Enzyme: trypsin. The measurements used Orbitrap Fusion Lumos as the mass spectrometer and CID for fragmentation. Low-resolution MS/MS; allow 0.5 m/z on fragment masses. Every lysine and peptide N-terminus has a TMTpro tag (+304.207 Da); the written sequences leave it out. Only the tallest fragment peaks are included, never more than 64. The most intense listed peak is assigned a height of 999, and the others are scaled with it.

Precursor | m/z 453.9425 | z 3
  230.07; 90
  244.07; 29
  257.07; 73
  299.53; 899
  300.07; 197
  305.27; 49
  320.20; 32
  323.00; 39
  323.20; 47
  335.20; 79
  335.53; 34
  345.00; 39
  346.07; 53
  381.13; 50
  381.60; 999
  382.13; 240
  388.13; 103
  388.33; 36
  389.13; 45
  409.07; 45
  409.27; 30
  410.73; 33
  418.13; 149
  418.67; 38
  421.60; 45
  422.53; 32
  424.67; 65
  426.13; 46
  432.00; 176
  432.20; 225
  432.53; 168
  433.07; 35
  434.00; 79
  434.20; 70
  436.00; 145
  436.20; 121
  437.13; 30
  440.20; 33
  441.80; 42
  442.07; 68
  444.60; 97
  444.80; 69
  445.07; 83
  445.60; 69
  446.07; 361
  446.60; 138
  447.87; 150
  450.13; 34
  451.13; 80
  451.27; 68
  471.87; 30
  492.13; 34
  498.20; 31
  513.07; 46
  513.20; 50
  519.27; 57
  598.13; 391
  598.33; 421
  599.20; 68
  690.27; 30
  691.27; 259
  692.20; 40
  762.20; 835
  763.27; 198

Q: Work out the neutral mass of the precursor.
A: From (m/z − 1.00728) × 3 we get 1358.806 Da.

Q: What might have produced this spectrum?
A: ITGDAFK
Est. probability: 90%

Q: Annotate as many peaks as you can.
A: y2++ = 299.53, b5++ = 381.60, b1 = 418.13, b6-H2O++ = 446.07, precursor-H2O+++ = 447.87, y1 = 451.13, b2 = 519.27, y2 = 598.33, y2 13C = 599.20, b4 = 691.27, b4 13C = 692.20, b5 = 762.20, b5 13C = 763.27

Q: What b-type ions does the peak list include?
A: b1, b2, b4 and b5.

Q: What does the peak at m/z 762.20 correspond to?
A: The signal at m/z 762.20 is annotated b5: the first 5 residues (ITGDA), charge 1+.

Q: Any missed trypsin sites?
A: There are none.

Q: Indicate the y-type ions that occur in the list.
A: y1 and y2.